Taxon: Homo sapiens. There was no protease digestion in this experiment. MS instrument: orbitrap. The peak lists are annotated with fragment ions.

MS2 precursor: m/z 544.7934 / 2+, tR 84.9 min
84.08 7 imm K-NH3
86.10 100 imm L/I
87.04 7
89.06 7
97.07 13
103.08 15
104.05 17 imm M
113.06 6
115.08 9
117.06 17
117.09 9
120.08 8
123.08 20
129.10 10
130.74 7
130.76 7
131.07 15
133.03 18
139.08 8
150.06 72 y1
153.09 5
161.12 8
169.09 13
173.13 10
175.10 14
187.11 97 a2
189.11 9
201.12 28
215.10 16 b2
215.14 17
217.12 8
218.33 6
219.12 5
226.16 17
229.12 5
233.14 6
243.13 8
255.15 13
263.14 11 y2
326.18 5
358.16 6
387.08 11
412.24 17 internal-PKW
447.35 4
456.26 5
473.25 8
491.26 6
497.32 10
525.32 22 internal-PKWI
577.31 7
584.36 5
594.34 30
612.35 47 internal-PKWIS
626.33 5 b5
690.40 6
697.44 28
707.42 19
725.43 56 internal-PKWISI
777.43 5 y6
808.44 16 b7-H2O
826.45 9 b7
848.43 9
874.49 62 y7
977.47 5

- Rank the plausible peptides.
  DVPKWISIM
Certainty: confident, 99%

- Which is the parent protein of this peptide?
  Annexin A2 (ANXA2, P07355), residues 209 to 217; it is shared, with other genes numbering 1.

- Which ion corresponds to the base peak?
  At m/z 86.10 the ion is imm L/I, which denotes the immonium ion of leucine or isoleucine.